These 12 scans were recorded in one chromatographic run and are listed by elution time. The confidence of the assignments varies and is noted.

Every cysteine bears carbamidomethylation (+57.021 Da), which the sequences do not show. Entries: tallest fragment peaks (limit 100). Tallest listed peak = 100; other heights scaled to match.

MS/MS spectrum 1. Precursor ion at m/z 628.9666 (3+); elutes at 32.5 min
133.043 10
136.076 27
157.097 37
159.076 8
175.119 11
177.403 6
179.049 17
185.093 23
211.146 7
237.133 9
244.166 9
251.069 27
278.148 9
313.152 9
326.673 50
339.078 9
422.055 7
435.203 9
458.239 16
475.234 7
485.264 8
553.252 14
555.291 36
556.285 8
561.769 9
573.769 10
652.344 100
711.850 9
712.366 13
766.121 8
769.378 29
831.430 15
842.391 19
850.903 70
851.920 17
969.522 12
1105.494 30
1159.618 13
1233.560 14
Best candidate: SPYDRPPYEQPPPGER - very strong
Bond coverage: 8 of 15
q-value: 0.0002
Neutral mass: 1883.878 Da
Assigned peaks: 175.119 (y1), 458.239 (y4), 555.291 (y5), 278.148 (y5++), 652.344 (y6), 326.673 (y6++), 711.850 (y12++), 769.378 (y13++), 850.903 (y14++), 185.093 (b2), 1105.494 (b9), 553.252 (b9++), 1233.560 (b10), 842.391 (y14-NH3++), 157.097 (a2), 136.076 (imm. Y)

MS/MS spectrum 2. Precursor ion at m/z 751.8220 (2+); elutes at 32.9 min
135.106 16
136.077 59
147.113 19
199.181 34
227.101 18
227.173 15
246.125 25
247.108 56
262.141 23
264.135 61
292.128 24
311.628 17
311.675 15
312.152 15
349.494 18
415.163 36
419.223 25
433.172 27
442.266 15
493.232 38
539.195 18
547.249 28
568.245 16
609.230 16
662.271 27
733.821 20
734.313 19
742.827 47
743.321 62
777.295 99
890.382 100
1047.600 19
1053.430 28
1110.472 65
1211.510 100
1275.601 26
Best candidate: QYTGYLDDNGNDK - very strong
Bond coverage: 9 of 12
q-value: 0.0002
Neutral mass: 1501.629 Da
Assigned peaks: 147.113 (y1), 262.141 (y2), 547.249 (y5), 662.271 (y6), 777.295 (y7), 890.382 (y8), 1053.430 (y9), 1110.472 (y10), 1211.510 (y11), 292.128 (b2), 433.172 (b4-NH3), 264.135 (a2), 742.827 (precursor-H2O++), 743.321 (precursor-NH3++), 136.077 (imm. Y)

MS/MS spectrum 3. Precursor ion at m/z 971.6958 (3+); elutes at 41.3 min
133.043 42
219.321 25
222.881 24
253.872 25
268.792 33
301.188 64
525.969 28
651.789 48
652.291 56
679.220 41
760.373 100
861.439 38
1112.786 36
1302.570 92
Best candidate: GCCSVDPCDLDDGCPDNDTPTCTPGK - weak
Neutral mass: 2912.066 Da
Assigned peaks: 301.188 (y3), 760.373 (y7), 1302.570 (y12), 651.789 (y12++), 679.220 (b6), 133.043 (imm. C(cam)), 652.291 (y12++ M+1)

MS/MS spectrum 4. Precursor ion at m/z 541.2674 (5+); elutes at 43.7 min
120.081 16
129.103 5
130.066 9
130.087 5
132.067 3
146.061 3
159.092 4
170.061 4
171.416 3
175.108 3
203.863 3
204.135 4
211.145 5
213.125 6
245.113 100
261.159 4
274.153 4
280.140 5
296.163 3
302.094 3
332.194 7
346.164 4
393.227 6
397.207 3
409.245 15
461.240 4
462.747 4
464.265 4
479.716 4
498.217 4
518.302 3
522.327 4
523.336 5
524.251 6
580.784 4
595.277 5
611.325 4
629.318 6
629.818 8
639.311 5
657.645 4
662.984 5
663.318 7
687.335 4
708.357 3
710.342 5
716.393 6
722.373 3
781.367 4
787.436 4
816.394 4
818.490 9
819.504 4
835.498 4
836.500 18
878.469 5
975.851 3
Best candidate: AAHIAFTSHDHASVDAFHAAAIEAGGK - very strong
Bond coverage: 15 of 26
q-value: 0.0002
Neutral mass: 2701.301 Da
Assigned peaks: 204.135 (y2), 261.159 (y3), 332.194 (y4), 461.240 (y5), 716.393 (y8), 787.436 (y9), 462.747 (y10++), 629.318 (y13++), 722.373 (y15++), 280.140 (b3), 393.227 (b4), 464.265 (b5), 611.325 (b6), 816.394 (b16++), 639.311 (b18+++), 662.984 (b19+++), 710.342 (b21+++), 129.103 (y1-H2O), 130.087 (y1-NH3), 120.081 (imm. F), 629.818 (y13++ M+1), 663.318 (b19+++ M+1)

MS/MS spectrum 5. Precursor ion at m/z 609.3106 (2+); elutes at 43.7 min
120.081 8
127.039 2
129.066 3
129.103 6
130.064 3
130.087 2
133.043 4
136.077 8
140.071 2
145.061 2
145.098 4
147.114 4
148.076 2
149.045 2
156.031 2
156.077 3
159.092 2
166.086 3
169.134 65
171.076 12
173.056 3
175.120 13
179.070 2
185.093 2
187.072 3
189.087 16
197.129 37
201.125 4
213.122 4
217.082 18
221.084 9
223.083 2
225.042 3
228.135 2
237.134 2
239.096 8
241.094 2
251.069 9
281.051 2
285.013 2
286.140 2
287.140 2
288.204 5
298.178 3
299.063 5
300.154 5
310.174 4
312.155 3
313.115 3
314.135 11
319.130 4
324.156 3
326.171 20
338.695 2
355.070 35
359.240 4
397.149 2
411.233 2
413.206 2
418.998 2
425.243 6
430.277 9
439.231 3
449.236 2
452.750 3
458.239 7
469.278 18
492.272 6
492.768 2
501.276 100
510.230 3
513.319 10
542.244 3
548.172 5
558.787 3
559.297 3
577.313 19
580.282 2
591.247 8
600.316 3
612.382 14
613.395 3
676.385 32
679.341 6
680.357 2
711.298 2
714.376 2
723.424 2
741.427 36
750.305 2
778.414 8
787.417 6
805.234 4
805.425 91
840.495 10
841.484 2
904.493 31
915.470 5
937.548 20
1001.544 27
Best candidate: TDPVEVM(+15.99)AALR - very strong
Bond coverage: 10 of 10
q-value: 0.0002
Neutral mass: 1216.607 Da
Assigned peaks: 175.120 (y1), 288.204 (y2), 359.240 (y3), 430.277 (y4), 577.313 (y5), 676.385 (y6), 338.695 (y6++), 805.425 (y7), 904.493 (y8), 452.750 (y8++), 1001.544 (y9), 501.276 (y9++), 558.787 (y10++), 217.082 (b2), 314.135 (b3), 413.206 (b4), 542.244 (b5), 612.382 (y6-CH4SO), 741.427 (y7-CH4SO), 787.417 (y7-H2O), 840.495 (y8-CH4SO), 937.548 (y9-CH4SO), 469.278 (y9-CH4SO++), 492.272 (y9-H2O++), 492.768 (y9-NH3++), 189.087 (a2), 286.140 (a3), 169.134 (int PV-CO), 197.129 (int PV), 312.155 (int DPV), 326.171 (int PVE), 425.243 (int PVEV)

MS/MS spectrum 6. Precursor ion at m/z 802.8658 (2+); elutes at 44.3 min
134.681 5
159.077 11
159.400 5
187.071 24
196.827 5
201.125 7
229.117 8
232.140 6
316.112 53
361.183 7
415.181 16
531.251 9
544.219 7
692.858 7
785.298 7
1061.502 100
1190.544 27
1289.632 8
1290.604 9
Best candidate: DAEVEPENFNVEGR - strong
Bond coverage: 6 of 13
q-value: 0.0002
Neutral mass: 1603.717 Da
Assigned peaks: 232.140 (y2), 361.183 (y3), 1061.502 (y9), 531.251 (y9++), 1190.544 (y10), 187.071 (b2), 316.112 (b3), 415.181 (b4), 544.219 (b5), 159.077 (a2), 201.125 (int EV-CO), 229.117 (int EV)

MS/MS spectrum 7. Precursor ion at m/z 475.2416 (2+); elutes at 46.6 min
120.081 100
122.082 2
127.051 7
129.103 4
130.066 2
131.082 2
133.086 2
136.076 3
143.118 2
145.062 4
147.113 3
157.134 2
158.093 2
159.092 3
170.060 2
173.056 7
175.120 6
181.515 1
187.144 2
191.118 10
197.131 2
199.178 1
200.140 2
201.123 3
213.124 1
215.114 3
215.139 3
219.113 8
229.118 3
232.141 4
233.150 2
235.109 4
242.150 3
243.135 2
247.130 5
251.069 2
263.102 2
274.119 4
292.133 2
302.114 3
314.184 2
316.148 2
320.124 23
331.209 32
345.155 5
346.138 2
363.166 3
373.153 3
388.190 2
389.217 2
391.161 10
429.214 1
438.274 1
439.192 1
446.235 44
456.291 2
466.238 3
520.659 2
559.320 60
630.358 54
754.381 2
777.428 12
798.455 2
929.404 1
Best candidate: GDFAIDVGR - very strong
Bond coverage: 7 of 8
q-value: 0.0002
Neutral mass: 948.469 Da
Assigned peaks: 175.120 (y1), 232.141 (y2), 331.209 (y3), 446.235 (y4), 559.320 (y5), 630.358 (y6), 777.428 (y7), 389.217 (y7++), 173.056 (b2), 320.124 (b3), 391.161 (b4), 158.093 (y1-NH3), 215.114 (y2-NH3), 314.184 (y3-NH3), 429.214 (y4-NH3), 302.114 (b3-H2O), 373.153 (b4-H2O), 145.062 (a2), 363.166 (a4), 466.238 (precursor-H2O++), 191.118 (int FA-CO), 201.123 (int ID-CO), 219.113 (int FA), 229.118 (int ID), 235.109 (int DF-CO), 263.102 (int DF), 120.081 (imm. F)

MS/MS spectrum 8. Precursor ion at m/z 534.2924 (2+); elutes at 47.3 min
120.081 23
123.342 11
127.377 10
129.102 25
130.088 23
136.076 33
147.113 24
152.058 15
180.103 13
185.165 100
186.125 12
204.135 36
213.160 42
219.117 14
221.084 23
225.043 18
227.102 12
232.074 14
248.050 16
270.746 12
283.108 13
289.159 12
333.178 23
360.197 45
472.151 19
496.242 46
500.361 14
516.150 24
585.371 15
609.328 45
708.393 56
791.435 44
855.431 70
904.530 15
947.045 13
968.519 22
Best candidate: VLM(+15.99)VLYEGK - very strong
Bond coverage: 8 of 8
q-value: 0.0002
Neutral mass: 1066.570 Da
Assigned peaks: 147.113 (y1), 204.135 (y2), 333.178 (y3), 496.242 (y4), 609.328 (y5), 708.393 (y6), 855.431 (y7), 968.519 (y8), 213.160 (b2), 360.197 (b3), 129.102 (y1-H2O), 130.088 (y1-NH3), 186.125 (y2-H2O), 791.435 (y7-CH4SO), 185.165 (a2), 136.076 (imm. Y)

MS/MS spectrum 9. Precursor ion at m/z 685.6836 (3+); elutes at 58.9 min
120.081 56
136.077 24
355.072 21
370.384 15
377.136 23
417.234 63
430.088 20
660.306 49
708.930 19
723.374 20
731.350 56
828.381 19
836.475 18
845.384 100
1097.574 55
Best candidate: ASSNLHLLGFGINAENNQR - strong
Bond coverage: 6 of 18
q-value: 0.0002
Neutral mass: 2054.029 Da
Assigned peaks: 660.306 (y5), 731.350 (y6), 845.384 (y7), 723.374 (b7), 836.475 (b8), 1097.574 (b11), 120.081 (imm. F)

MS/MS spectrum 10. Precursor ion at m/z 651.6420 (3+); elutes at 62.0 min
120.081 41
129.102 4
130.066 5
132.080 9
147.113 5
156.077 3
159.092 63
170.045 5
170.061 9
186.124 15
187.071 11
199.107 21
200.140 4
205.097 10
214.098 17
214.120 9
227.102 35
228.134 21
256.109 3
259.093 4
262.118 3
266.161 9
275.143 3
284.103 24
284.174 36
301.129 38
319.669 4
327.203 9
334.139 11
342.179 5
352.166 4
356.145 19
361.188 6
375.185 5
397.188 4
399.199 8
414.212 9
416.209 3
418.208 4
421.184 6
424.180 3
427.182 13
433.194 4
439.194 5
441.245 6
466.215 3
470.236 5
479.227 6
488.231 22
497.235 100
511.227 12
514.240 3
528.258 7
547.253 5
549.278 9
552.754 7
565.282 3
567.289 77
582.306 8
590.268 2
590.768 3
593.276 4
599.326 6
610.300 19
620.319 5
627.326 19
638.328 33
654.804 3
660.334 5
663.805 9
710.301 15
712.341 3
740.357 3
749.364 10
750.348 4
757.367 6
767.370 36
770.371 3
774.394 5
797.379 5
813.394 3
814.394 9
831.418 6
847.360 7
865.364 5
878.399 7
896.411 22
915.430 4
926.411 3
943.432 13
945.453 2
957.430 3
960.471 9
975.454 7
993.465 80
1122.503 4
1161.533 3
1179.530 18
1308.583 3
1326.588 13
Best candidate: WNINVFGEPEEAPADHK - very strong
Bond coverage: 15 of 16
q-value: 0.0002
Neutral mass: 1951.904 Da
Assigned peaks: 147.113 (y1), 284.174 (y2), 399.199 (y3), 470.236 (y4), 567.289 (y5), 638.328 (y6), 319.669 (y6++), 767.370 (y7), 896.411 (y8), 993.465 (y9), 497.235 (y9++), 1122.503 (y10), 1179.530 (y11), 590.268 (y11++), 1326.588 (y12), 663.805 (y12++), 301.129 (b2), 414.212 (b3), 528.258 (b4), 627.326 (b5), 774.394 (b6), 831.418 (b7), 129.102 (y1-H2O), 266.161 (y2-H2O), 549.278 (y5-H2O), 275.143 (y5-H2O++), 620.319 (y6-H2O), 749.364 (y7-H2O), 750.348 (y7-NH3), 375.185 (y7-H2O++), 878.399 (y8-H2O), 975.454 (y9-H2O), 488.231 (y9-H2O++), 552.754 (y10-H2O++), 1308.583 (y12-H2O), 654.804 (y12-H2O++), 284.103 (b2-NH3), 397.188 (b3-NH3), 511.227 (b4-NH3), 610.300 (b5-NH3), 757.367 (b6-NH3), 814.394 (b7-NH3), 943.432 (b8-NH3), 186.124 (int NV-CO), 187.071 (int GE), 199.107 (int EP-CO), 200.140 (int NI-CO), 205.097 (int FG), 214.120 (int NV), 227.102 (int EP), 228.134 (int NI), 259.093 (int EE), 327.203 (int INV), 334.139 (int FGE), 342.179 (int NIN), 356.145 (int EPE), 361.188 (int NVF), 418.208 (int NVFG), 421.184 (int PADH), 427.182 (int PEEA), 441.245 (int NINV), 120.081 (imm. F), 159.092 (imm. W), 590.768 (y11++ M+1)

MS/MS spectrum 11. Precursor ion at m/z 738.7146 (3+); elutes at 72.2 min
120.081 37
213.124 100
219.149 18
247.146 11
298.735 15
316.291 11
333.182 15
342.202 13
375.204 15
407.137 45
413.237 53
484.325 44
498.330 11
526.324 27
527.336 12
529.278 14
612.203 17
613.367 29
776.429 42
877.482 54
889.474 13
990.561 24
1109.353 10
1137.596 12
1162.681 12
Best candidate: VFQTAFGPAGTM(+15.99)LTYEPIVR - strong
Bond coverage: 8 of 19
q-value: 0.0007
Neutral mass: 2213.122 Da
Assigned peaks: 484.325 (y4), 613.367 (y5), 776.429 (y6), 877.482 (y7), 990.561 (y8), 1137.596 (y9), 247.146 (b2), 375.204 (b3), 529.278 (b5-H2O), 219.149 (a2), 120.081 (imm. F)

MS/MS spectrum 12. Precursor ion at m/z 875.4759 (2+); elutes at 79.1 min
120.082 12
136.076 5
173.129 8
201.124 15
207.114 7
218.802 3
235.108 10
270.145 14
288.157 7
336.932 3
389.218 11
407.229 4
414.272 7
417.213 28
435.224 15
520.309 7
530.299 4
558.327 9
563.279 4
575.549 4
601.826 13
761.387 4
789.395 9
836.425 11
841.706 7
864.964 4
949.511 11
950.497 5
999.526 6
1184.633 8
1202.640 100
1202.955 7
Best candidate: SLSFIPGVLYDGSPIGK - very strong
Bond coverage: 8 of 16
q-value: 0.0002
Neutral mass: 1748.937 Da
Assigned peaks: 414.272 (y4), 558.327 (y6), 836.425 (y8), 949.511 (y9), 1202.640 (y12), 601.826 (y12++), 201.124 (b2), 288.157 (b3), 435.224 (b4), 1184.633 (y12-H2O), 270.145 (b3-H2O), 417.213 (b4-H2O), 530.299 (b5-H2O), 173.129 (a2), 407.229 (a4), 207.114 (int SF-CO), 235.108 (int SF), 120.082 (imm. F), 136.076 (imm. Y)

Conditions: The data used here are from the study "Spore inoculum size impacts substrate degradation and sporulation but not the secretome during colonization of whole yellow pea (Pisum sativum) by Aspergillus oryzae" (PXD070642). Species listed for the study: Lathyrus oleraceus and Aspergillus oryzae RIB40. Aqueous extracts of colonized peas; SDC lysis, TCEP/CAA reduction-alkylation, Lys-C/trypsin digestion, C18 cleanup; nanoLC C18 85 min gradient, Orbitrap Exploris 480 DDA HCD, technical triplicates. Recorded for this sample: material: aqueous extract of colonized pea; time: 7 days; medium: whole yellow pea (solid-state fermentation). For digestion, trypsin was used. For these measurements the instrument was Orbitrap Exploris 480.